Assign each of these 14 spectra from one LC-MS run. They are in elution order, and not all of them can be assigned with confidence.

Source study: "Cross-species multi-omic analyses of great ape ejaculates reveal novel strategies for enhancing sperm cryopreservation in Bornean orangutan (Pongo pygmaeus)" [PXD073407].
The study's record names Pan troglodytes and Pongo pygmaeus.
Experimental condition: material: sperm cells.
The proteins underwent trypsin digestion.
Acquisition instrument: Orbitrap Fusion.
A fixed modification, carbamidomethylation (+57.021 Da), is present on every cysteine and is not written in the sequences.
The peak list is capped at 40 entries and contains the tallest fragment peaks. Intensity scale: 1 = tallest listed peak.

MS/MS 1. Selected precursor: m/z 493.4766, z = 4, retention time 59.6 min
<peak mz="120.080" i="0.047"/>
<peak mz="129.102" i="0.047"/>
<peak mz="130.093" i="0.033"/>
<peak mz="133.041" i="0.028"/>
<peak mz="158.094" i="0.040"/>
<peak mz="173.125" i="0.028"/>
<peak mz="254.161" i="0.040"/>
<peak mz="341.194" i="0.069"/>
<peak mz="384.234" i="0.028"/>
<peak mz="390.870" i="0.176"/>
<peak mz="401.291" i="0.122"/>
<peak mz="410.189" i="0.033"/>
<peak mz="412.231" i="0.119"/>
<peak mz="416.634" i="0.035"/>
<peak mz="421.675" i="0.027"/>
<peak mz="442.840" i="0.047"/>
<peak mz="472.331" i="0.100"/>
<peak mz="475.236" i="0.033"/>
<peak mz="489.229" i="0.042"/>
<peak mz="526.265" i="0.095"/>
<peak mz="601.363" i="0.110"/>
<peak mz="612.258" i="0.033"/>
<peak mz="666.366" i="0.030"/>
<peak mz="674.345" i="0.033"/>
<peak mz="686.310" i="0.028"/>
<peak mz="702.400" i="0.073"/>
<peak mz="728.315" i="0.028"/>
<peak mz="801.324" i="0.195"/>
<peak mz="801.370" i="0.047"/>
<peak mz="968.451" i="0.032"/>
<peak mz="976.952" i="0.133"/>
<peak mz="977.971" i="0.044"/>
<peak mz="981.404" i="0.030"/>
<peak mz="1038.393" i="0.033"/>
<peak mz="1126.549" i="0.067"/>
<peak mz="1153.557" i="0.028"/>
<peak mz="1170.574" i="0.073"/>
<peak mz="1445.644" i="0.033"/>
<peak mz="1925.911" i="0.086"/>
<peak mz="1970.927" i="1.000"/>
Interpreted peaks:
ion	m/z
y_3 +LIR	401.291
y_4 +A	472.331
y_10	1170.574
y_12 +CD	1445.644
b_2 +RP	254.161
b_3 +S	341.194
b_4 +A	412.231
b_5 +N	526.265
b_6 +C	686.310
b_7 +D	801.324
y_1-NH3	158.094
y_10-NH3	1153.557
a_4	384.234
p-NH3^4	489.229
Imm-F	120.080
Top hit: RPSANCDPFSVTEALIR, carrying a calcium ion in place of two protons (+37.947 Da) at an undetermined site (very likely, 90%)

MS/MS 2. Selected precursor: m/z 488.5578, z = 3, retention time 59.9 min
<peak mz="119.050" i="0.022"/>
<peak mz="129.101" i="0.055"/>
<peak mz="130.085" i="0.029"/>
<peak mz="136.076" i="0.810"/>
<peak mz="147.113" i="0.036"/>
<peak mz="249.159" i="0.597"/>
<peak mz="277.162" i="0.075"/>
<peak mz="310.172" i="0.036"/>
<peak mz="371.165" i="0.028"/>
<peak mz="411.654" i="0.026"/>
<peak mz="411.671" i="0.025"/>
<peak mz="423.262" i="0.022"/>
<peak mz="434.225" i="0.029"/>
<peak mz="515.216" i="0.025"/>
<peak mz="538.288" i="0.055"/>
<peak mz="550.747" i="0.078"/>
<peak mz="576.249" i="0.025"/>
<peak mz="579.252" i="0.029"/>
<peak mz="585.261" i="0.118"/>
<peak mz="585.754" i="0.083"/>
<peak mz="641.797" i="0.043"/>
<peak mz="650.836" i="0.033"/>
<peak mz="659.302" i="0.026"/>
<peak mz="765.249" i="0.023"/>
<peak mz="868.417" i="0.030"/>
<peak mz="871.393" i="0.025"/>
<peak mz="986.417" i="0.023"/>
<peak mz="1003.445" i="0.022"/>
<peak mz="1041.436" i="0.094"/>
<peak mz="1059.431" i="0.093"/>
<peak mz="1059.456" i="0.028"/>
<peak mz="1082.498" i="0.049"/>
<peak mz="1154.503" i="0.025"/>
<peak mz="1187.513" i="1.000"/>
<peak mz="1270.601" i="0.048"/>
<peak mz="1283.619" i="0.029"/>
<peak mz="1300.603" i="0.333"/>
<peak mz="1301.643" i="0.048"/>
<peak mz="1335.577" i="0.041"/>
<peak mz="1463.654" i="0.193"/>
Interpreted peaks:
ion	m/z
y_1 +K	147.113
y_2 +Y	310.172
y_3 +L	423.262
y_8	1003.445
y_9^2 +P	550.747
y_10 +S	1187.513
y_11 +I	1300.603
b_9	1041.436
b_10 +L	1154.503
y_1-H2O	129.101
y_1-NH3	130.085
y_7-NH3	871.393
y_8-NH3	986.417
y_9-H2O	1082.498
y_10-H2O^2	585.261
y_10-NH3^2	585.754
y_11-H2O^2	641.797
a_2	249.159
Imm-Y	136.076
Top hit: YISPDQLADLYK, carrying a calcium ion in place of two protons (+37.947 Da) at an undetermined site (very likely, 90%)

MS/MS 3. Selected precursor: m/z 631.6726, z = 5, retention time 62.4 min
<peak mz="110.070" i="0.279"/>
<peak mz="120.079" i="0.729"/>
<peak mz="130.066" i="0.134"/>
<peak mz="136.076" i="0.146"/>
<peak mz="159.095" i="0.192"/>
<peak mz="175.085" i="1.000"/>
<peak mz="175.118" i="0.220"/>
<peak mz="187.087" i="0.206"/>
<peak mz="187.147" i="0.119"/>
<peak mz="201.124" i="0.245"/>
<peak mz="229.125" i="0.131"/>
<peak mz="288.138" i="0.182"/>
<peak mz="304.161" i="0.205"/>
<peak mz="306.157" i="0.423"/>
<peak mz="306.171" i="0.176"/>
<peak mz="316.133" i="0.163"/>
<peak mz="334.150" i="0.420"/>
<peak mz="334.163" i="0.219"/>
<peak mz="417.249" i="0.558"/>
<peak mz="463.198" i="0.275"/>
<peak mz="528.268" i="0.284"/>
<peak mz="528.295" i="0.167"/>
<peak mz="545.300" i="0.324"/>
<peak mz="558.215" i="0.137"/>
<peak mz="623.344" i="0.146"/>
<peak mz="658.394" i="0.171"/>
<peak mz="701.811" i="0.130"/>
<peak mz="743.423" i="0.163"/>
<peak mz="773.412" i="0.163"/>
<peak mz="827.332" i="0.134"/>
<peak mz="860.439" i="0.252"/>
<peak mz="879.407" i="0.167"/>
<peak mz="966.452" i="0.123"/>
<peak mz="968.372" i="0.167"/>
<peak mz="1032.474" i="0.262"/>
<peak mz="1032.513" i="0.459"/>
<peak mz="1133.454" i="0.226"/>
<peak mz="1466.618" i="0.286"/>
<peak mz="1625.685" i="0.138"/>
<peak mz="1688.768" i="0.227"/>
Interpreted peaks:
ion	m/z
y_1 +R	175.118
y_2 +E	304.161
y_3 +L	417.249
y_4 +Q	545.300
y_5 +L	658.394
y_6 +D	773.412
y_7 +S	860.439
y_9 +GD	1032.513
y_15	1688.768
y_22^3	827.332
b_2 +FW	334.150
b_3 +E	463.198
b_12	1466.618
y_4-NH3	528.268
a_2	306.157
internal-IS	201.124
Imm-H	110.070
Imm-F	120.079
Imm-Y	136.076
Top hit: FWEVISDEHGIDPTGTYHGDSDLQLER with a calcium ion in place of two protons (+37.947 Da); the site is not settled (toss-up, 40%)

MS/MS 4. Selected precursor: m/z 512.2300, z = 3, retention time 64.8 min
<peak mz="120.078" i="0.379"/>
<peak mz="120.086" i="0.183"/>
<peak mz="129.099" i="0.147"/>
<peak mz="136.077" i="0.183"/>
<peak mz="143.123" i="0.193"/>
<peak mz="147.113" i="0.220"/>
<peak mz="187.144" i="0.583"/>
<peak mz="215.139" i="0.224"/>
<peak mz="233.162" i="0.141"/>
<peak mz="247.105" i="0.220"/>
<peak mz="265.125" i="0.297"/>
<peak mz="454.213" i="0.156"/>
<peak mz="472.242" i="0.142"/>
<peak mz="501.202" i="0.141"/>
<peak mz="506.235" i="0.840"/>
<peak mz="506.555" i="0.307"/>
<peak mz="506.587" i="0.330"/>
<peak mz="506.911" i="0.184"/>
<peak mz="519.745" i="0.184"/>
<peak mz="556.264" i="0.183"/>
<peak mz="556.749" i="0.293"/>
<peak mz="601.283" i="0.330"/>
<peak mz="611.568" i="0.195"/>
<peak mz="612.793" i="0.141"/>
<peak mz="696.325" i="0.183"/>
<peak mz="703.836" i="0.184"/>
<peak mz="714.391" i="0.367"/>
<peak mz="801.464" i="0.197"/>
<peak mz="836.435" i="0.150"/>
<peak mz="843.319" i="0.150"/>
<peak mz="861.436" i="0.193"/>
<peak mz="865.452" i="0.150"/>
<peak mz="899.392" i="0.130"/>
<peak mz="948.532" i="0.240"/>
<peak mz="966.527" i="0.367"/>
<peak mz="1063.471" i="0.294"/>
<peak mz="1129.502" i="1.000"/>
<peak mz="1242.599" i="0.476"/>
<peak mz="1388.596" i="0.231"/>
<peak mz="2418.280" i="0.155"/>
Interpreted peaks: no assignments
Top hit: not identified

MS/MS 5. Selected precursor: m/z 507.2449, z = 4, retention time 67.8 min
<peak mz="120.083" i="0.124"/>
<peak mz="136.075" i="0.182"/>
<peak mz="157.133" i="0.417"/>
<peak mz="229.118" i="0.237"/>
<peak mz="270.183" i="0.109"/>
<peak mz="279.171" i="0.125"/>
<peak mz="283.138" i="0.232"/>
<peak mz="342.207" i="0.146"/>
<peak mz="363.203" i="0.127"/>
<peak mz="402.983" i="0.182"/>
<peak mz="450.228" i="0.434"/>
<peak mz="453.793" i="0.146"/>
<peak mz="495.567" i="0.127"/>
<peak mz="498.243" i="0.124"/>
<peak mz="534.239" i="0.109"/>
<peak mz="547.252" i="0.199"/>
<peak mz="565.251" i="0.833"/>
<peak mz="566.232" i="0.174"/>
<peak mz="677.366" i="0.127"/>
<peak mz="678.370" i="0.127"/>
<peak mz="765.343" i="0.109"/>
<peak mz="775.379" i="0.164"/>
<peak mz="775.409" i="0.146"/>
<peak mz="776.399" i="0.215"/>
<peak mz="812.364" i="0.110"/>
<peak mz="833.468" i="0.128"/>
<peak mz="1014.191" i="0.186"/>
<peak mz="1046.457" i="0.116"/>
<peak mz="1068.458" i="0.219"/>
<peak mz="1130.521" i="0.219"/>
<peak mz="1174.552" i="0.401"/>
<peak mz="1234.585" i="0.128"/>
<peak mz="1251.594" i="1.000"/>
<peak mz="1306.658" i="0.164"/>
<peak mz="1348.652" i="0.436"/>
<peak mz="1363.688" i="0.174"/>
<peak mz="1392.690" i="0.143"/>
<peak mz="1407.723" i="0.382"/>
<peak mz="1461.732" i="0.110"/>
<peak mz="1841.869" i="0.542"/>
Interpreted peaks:
ion	m/z
y_3 +TSR	363.203
y_4 +S	450.228
y_5 +D	565.251
y_7 +PL	775.409
y_17	1841.869
b_12	1251.594
b_13 +P	1348.652
b_14 +L	1461.732
y_5-H2O	547.252
a_2	157.133
internal-LD	229.118
Imm-Y	136.075
Top hit: AIAELGIYPAVDPLDSTSR, carrying a calcium ion in place of two protons (+37.947 Da) at an undetermined site (toss-up, 40%)

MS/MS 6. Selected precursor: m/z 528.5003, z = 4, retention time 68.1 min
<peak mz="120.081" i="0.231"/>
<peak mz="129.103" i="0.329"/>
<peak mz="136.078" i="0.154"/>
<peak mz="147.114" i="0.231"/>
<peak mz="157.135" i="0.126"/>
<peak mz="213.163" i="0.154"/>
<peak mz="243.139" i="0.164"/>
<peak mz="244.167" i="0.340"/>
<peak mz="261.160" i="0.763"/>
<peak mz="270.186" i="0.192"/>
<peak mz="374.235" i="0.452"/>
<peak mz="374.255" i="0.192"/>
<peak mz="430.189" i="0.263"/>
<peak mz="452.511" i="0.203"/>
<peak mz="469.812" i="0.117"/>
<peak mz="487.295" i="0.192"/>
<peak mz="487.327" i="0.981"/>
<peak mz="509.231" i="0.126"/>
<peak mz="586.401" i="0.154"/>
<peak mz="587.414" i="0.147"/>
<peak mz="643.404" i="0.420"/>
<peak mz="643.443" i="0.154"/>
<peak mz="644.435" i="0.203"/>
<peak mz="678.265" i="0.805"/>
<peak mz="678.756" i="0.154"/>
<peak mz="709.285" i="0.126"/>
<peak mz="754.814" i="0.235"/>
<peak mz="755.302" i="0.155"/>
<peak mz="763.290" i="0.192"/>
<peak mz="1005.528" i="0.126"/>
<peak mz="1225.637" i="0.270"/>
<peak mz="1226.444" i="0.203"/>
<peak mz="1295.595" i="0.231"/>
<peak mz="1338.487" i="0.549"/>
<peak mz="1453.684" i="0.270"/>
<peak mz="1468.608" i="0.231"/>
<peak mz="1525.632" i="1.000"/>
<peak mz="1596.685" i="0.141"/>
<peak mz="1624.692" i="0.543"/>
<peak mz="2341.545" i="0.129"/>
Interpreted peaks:
ion	m/z
y_1 +K	147.114
y_2 +N	261.160
y_3 +I	374.235
y_4 +I	487.327
y_4^2	244.167
y_5 +V	586.401
y_6 +G	643.404
b_4	430.189
b_11^2	678.265
b_12 +L	1468.608
b_13 +G	1525.632
b_14 +V	1624.692
y_1-H2O	129.103
b_11-NH3	1338.487
b_13-NH3^2	754.814
internal-VI	213.163
Top hit: KGDEVQCEIEELGVIINK and a calcium ion in place of two protons (+37.947 Da), position not fixed by the fragments (very likely, 90%)

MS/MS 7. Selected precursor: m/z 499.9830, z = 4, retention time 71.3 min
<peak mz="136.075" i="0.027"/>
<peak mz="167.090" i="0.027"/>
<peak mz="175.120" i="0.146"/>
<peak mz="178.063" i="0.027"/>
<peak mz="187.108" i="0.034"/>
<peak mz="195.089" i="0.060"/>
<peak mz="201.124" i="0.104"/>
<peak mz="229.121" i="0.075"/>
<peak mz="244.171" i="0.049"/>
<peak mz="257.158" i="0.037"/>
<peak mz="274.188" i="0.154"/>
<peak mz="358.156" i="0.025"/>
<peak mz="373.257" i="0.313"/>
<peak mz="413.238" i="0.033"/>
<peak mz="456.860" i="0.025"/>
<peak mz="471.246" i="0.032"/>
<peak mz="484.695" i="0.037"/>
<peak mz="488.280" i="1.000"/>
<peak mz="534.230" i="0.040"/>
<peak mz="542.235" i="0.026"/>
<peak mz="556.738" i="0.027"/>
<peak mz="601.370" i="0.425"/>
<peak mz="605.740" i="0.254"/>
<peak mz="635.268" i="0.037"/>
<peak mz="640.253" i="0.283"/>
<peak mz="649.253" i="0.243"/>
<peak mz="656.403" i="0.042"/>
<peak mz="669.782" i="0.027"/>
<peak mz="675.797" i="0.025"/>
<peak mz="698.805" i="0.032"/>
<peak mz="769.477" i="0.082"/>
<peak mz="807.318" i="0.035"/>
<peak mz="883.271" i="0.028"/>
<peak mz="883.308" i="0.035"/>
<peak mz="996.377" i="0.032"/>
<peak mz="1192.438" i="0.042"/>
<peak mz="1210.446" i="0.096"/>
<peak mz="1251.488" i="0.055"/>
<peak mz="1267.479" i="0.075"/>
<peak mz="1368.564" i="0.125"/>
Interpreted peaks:
ion	m/z
y_1 +R	175.120
y_2 +V	274.188
y_3 +V	373.257
y_4 +D	488.280
y_5 +L	601.370
b_2 +GH	195.089
b_3 +Y	358.156
b_9	996.377
b_11^2 +VD	605.740
b_12^2 +S	649.253
y_2-NH3	257.158
b_12-H2O^2	640.253
a_2	167.090
internal-SV	187.108
Imm-Y	136.075
Top hit: GHYTEGAELVDSVLDVVR, carrying a calcium ion in place of two protons (+37.947 Da) at an undetermined site (very likely, 90%)

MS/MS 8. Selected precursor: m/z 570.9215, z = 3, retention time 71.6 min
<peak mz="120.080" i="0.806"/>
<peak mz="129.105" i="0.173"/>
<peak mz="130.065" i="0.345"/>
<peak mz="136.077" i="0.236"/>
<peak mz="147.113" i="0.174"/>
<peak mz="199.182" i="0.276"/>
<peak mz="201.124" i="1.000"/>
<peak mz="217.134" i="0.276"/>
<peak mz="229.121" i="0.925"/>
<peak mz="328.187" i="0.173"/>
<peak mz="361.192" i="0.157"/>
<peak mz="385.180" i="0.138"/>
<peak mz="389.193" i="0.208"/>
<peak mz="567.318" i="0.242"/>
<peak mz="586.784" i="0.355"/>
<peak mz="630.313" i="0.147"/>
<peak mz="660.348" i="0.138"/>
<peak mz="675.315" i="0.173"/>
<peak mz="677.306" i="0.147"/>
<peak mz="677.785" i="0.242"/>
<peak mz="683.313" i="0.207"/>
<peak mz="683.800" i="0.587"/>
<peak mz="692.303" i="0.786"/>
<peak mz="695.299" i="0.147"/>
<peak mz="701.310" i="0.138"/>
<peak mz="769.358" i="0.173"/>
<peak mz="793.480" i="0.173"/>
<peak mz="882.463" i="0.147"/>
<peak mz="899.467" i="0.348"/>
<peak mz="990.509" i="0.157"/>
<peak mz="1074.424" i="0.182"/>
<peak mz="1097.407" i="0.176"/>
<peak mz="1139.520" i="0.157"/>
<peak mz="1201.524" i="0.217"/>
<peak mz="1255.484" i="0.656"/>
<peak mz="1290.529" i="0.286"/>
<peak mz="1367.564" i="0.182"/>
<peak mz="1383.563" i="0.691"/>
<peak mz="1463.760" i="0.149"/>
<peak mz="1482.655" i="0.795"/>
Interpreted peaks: no assignments
Top hit: no reliable match

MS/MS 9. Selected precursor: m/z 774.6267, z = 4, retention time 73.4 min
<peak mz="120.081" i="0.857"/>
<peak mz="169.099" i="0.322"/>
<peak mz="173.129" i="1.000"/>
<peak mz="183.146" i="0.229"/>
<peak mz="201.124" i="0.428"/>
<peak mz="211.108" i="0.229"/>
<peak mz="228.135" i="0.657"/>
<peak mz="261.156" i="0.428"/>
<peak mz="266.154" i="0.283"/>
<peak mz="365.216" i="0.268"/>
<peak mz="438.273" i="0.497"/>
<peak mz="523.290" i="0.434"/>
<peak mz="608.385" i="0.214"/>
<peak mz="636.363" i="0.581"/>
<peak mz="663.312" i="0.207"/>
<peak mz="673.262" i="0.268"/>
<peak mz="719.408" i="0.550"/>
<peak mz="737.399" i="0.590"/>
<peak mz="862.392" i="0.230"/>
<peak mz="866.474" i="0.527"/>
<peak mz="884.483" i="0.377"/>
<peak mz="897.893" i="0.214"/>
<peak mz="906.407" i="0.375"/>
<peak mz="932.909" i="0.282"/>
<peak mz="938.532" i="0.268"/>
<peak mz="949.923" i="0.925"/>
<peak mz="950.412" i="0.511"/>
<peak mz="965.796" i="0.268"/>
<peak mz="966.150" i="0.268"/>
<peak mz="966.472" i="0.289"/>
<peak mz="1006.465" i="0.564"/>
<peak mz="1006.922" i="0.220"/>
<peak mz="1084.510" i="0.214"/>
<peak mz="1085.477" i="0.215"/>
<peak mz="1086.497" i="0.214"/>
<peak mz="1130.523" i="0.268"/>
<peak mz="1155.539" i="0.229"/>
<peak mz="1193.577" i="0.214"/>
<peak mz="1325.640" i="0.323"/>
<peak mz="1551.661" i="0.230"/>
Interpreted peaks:
ion	m/z
y_2 +NK	261.156
y_17^2	906.407
y_18^2 +S	949.923
y_19^2 +L	1006.465
y_21^2 +TF	1130.523
b_2 +TV	201.124
y_17-NH3^2	897.893
a_2	173.129
internal-VPPA	365.216
internal-PPAVTG	523.290
Imm-F	120.081
Top hit: TVPPAVTGITFLSGGQSEEEASINLNAINK and a calcium ion in place of two protons (+37.947 Da), position not fixed by the fragments (toss-up, 40%)

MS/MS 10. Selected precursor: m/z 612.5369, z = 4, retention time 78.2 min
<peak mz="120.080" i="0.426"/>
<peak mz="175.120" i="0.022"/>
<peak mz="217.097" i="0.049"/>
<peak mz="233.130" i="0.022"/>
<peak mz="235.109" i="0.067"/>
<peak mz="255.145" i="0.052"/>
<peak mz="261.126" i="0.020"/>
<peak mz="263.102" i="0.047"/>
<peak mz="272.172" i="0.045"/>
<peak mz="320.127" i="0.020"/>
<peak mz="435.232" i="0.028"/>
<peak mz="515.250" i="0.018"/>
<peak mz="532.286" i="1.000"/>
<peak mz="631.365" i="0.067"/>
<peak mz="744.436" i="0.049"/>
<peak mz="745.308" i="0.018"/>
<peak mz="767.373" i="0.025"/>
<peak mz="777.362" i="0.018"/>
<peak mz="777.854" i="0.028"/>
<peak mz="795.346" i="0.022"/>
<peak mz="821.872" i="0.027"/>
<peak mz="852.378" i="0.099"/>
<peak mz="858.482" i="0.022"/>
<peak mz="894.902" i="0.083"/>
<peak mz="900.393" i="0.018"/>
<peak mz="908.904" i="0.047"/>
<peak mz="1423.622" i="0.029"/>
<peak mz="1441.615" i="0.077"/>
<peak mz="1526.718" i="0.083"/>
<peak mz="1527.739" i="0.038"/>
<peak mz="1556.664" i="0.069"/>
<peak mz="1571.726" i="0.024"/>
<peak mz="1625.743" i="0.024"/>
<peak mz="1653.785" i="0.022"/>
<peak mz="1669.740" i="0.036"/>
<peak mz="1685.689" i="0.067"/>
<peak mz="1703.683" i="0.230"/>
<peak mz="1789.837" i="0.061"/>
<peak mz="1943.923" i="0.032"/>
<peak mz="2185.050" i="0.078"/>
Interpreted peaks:
ion	m/z
y_1 +R	175.120
y_2 +P	272.172
y_3 +Y	435.232
y_4 +P	532.286
y_5 +V	631.365
y_6 +L	744.436
y_7 +N	858.482
y_16	1943.923
y_19 +GAL	2185.050
b_2 +FD	263.102
b_3 +G	320.127
y_2-NH3	255.145
b_15-H2O	1685.689
a_2	235.109
Imm-F	120.080
Top hit: FDGALNVDLTEFQTNLVPYPR with a calcium ion in place of two protons (+37.947 Da) (unlocalised) (very likely, 90%)

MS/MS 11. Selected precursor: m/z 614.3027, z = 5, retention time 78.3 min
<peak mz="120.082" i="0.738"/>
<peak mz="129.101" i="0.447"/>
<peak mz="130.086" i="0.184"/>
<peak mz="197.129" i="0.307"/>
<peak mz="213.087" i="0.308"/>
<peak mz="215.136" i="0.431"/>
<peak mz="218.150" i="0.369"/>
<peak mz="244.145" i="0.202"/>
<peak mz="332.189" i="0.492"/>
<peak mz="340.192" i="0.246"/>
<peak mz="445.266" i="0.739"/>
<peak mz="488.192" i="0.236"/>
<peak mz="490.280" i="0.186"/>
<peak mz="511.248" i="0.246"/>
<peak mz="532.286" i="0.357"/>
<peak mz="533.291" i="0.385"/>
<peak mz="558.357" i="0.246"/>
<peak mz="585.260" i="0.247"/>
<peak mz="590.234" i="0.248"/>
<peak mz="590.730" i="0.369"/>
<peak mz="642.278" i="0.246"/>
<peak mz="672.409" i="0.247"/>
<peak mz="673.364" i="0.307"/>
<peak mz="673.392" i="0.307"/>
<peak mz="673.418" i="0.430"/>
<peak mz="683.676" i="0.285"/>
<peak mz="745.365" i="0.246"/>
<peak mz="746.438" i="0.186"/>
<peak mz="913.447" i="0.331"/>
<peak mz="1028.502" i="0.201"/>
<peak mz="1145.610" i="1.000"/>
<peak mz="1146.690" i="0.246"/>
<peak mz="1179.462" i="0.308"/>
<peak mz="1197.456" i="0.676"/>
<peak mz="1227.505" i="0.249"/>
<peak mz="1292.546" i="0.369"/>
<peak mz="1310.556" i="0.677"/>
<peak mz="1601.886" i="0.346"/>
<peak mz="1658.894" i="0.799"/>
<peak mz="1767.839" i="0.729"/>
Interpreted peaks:
ion	m/z
y_2 +AK	218.150
y_3 +N	332.189
y_4 +I	445.266
y_5 +I	558.357
y_6 +D	673.392
y_10	1145.610
y_15	1601.886
y_16 +G	1658.894
y_19^3 +FLV	673.364
b_11	1197.456
b_12 +L	1310.556
y_1-H2O	129.101
y_1-NH3	130.086
b_11-H2O	1179.462
b_12-H2O	1292.546
internal-PD	213.087
Imm-F	120.082
Top hit: ELASQPDVDGFLVGGASLKPEFVDIINAK, carrying a calcium ion in place of two protons (+37.947 Da) at an undetermined site (toss-up, 40%)

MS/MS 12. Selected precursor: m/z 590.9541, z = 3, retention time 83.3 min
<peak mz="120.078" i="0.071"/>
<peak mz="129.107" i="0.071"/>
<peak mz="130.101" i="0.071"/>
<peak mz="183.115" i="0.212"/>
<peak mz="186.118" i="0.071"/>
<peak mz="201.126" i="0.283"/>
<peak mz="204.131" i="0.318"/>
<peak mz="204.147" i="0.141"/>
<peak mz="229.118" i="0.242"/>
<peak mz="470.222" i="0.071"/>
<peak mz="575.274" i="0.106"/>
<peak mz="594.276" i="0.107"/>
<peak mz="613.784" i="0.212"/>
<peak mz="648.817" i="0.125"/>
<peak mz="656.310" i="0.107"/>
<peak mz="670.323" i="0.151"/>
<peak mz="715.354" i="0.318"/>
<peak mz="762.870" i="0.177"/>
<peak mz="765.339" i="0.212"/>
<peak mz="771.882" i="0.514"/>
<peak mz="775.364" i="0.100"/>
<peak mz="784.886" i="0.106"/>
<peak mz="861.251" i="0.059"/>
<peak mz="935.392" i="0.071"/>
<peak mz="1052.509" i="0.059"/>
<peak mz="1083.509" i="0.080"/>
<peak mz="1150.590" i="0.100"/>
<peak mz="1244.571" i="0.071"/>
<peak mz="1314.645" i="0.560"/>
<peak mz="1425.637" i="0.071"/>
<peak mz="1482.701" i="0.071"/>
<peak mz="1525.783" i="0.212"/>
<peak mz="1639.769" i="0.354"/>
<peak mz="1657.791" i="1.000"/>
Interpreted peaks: no assignments
Top hit: unassigned

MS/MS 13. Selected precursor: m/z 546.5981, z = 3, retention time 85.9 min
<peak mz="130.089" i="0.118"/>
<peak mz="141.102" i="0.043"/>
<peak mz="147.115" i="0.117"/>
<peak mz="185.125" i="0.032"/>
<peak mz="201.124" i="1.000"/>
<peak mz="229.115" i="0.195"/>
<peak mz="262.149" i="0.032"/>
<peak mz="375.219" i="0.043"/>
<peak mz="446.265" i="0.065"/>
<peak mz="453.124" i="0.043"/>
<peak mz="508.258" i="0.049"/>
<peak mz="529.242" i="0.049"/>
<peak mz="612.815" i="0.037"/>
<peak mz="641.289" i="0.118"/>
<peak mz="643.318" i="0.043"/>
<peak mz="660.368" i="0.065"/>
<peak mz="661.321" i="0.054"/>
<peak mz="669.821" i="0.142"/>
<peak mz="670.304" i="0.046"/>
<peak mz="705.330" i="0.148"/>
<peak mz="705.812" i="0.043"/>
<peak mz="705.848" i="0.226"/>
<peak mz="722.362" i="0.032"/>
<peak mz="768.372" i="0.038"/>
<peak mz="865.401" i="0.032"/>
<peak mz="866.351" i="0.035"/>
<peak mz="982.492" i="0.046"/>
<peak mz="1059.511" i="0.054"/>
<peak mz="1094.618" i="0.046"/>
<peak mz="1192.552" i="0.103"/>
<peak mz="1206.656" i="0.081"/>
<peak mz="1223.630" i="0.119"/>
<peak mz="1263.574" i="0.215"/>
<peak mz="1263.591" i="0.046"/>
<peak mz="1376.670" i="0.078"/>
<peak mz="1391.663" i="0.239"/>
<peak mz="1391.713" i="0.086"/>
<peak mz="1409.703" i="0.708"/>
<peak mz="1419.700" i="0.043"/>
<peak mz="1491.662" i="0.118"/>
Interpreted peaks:
ion	m/z
y_1 +K	147.115
y_3 +LD	375.219
y_4 +A	446.265
y_6 +DV	660.368
y_11	1223.630
y_12^2 +D	669.821
y_13 +A	1409.703
b_2 +DL	229.115
b_11	1192.552
b_12 +A	1263.574
b_13 +L	1376.670
b_14 +D	1491.662
y_1-NH3	130.089
y_6-NH3	643.318
y_12-NH3^2	661.321
y_13-H2O	1391.663
a_2	201.124
Top hit: DLADELALVDVALDK plus a calcium ion in place of two protons (+37.947 Da), site not determined (very likely, 90%)
From protein: L-lactate dehydrogenase (CK820_G0005636, A0A2J8P4T8); Protein positions: 43-57; Species: Pan troglodytes

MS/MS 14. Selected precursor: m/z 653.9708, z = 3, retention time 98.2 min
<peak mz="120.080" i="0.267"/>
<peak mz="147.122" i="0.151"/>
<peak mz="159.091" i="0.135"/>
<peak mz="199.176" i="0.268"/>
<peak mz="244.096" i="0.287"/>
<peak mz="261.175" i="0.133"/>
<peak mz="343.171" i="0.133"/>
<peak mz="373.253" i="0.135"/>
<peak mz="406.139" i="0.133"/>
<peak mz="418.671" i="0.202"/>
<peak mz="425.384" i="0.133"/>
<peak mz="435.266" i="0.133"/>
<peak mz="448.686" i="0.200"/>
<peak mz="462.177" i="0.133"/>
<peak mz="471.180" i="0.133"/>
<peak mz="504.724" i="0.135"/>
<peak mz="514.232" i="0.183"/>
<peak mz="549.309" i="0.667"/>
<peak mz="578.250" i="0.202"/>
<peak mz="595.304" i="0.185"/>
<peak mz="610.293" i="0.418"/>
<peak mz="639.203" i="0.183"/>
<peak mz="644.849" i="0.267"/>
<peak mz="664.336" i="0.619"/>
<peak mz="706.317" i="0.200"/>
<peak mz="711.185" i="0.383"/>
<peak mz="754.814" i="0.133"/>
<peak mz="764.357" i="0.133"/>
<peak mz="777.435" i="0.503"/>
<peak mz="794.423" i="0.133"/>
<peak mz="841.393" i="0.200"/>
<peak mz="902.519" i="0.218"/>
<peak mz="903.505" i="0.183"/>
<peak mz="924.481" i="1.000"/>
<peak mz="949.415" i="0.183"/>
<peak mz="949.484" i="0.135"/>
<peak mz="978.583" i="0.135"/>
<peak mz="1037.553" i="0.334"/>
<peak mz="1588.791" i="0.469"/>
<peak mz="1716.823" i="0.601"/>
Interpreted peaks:
ion	m/z
y_3 +IFR	435.266
y_4 +N	549.309
y_5 +D	664.336
y_6 +I	777.435
y_7 +F	924.481
y_8 +L	1037.553
y_14	1716.823
b_2 +DQ	244.096
b_6	711.185
Imm-F	120.080
Top hit: DQEGQDVLLFIDNIFR and a calcium ion in place of two protons (+37.947 Da), position not fixed by the fragments (toss-up, 40%)